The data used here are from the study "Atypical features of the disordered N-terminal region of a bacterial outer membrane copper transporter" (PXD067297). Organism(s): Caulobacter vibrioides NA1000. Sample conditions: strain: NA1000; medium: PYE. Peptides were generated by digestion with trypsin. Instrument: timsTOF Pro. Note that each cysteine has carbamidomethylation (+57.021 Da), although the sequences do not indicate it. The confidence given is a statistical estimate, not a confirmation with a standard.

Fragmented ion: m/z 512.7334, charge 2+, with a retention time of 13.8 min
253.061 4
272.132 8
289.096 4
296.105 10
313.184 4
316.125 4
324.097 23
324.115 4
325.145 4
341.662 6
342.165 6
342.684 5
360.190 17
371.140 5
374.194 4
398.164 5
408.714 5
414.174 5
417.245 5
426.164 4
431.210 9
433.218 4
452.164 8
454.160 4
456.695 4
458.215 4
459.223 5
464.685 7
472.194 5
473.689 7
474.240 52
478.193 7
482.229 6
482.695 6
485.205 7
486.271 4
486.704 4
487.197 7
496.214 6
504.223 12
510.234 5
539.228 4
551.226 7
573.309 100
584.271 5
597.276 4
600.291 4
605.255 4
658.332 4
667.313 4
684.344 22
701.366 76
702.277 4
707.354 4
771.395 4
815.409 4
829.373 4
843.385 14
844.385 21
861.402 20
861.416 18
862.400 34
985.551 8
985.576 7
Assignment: YCQVNANR, fairly confident, 95%
Calculated monoisotopic mass: 1023.4556 Da
Explained intensity: 55%
Source protein: TonB-dependent receptor (CCNA_00615, A0A0H3C5V2)
Taxon: Caulobacter vibrioides
Observed mass: 1023.452 Da
Cleavage: one end was not made by the enzyme
Labelled peaks: 474.240: y4; 573.309: y5; 701.366: y6; 861.402: y7; 431.210: y7++; 324.097: b2; 452.164: b3; 551.226: b4; 272.132: y2-NH3; 684.344: y6-NH3; 844.385: y7-NH3; 296.105: a2; 504.223: p-NH3++; 289.096: int. CQ